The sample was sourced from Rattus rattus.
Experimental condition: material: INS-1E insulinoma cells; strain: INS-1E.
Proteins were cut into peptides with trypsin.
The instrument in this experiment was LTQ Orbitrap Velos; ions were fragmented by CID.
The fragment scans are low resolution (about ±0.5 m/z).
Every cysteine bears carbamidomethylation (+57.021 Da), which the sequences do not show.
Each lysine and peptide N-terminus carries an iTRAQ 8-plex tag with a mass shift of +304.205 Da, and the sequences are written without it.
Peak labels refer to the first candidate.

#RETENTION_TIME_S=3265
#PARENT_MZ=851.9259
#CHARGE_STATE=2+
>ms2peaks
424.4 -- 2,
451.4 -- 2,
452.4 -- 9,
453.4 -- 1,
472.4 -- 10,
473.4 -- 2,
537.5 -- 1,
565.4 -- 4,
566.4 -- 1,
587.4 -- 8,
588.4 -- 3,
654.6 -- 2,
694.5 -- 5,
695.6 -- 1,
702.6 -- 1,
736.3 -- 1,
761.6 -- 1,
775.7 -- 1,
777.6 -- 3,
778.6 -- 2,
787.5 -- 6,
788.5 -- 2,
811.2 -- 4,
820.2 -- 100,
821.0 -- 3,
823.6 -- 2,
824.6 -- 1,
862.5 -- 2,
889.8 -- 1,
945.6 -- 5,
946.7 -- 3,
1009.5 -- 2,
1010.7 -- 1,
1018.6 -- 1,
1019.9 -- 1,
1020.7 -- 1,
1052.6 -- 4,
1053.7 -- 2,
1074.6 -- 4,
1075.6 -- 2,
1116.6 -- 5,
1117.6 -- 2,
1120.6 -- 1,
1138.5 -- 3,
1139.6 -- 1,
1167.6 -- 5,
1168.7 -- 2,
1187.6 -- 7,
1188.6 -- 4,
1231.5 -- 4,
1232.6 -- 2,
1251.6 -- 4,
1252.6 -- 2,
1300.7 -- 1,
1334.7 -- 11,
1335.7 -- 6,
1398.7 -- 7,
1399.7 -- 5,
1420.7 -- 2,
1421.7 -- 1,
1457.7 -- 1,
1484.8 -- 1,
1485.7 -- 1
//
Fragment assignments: 472.4: y4 | 587.4: y5 +D | 1009.5: y8 +M[+15.9949]CD | 1138.5: y9 +E | 1251.6: y10 +L | 452.4: b1 +F | 565.4: b2 +L | 694.5: b3 +E | 1116.6: b6 +M[+15.9949]CD | 1231.5: b7 +D | 823.6: b4-H2O | 424.4: a1 | 453.4: b1 iso1 | 473.4: y4 iso1 | 566.4: b2 iso1 | 588.4: y5 iso1 | 695.6: b3 iso1 | 824.6: b4-H2O iso1 | 1010.7: y8 iso1 | 1117.6: b6 iso1 | 1139.6: y9 iso1 | 1232.6: b7 iso1 | 1252.6: y10 iso1
Rank 1: FLEM[+15.9949]CDDLLAR, confident
Mods: oxidation on M4 | Chemical formula: C66[13C]7H119N18[15N]O23S2 | Monoisotopic mass: 1701.8373 Da | Error: -0.0 ppm | Explained intensity: 26% | Bond coverage: 5 of 10